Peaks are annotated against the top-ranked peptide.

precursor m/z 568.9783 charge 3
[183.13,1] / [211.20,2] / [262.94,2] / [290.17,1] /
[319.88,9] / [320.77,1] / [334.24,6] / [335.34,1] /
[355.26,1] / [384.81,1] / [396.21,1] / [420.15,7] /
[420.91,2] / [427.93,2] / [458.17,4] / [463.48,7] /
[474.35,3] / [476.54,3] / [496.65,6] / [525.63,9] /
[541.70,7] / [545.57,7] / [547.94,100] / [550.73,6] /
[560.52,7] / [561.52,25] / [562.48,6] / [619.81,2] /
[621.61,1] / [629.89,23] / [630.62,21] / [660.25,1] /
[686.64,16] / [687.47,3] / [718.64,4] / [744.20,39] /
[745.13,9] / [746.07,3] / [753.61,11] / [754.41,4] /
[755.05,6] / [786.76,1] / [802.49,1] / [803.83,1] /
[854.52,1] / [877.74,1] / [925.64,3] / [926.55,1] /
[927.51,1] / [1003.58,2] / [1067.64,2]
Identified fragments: y5²⁺ (319.88), y7²⁺ (420.15), y8²⁺ (476.54), y10²⁺ (561.52), y11²⁺ (629.89), y12²⁺ (686.64), y12³⁺ (458.17), y13²⁺ (744.20), y13³⁺ (496.65), y14³⁺ (545.57), b3 (334.24), b10 (1067.64)
Candidates, best first:
1) AM(+15.99)DLHAVLAELPRPR (0.99)
Modifications: oxidation on M2
Calculated mass: 1703.9141 Da
Matched intensity: 38%
Cleavages seen: 8 of 14
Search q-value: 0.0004
Organism: Homo sapiens
Order taken from the database: A6-V7, A9-E10, L11-R15

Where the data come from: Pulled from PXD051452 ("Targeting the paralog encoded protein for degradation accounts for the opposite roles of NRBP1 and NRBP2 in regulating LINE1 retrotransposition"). The sample material stems from Homo sapiens. CHAPS lysis, anti-NRBP1/2 or IgG immunoprecipitation on Protein G Dynabeads, 4–12% Bis-Tris gel, in-gel trypsin digestion; nanoLC C18 on LTQ Orbitrap XL (TOP5) or Orbitrap Elite (TOP25), data-dependent acquisition. Sample details: strain: MCF-7; material: cells; extract: immunoprecipitate, in-gel trypsin digest. The peptides come from proteins digested with trypsin. The fragment scans are low resolution (about ±0.5 m/z).